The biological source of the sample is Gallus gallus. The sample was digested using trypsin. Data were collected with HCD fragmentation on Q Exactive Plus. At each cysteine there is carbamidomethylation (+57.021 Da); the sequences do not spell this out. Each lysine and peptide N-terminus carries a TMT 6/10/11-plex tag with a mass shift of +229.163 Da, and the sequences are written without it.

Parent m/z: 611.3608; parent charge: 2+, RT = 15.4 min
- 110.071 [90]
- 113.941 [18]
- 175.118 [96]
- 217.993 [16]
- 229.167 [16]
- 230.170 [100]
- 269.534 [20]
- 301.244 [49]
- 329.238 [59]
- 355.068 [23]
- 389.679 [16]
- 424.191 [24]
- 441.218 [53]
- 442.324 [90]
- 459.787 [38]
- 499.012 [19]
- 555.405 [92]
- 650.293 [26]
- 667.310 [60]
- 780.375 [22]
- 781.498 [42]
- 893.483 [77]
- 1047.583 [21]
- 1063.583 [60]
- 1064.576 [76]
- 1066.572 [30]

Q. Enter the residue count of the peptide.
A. The peptide has 8 residues.

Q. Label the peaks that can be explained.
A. y1 +R 175.118, y3 +HE 441.218, y5 +PE 667.310, y7 +LI 893.483, b1 +V 329.238, b2 +L 442.324, b3 +I 555.405, b5 +PE 781.498, b6++ +H 459.787, b7 +E 1047.583, y3-NH3 424.191, y5-NH3 650.293, a1 301.244, imm(H) 110.071, whole tag 230.170

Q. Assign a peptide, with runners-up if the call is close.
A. VLIPEHER (prob. 99%)

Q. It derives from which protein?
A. Prolyl endopeptidase (PREP, A0A8V0YJW4), residues 380 to 387; the same sequence is also encoded elsewhere (other genes: 1).

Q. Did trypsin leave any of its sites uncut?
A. No site was missed.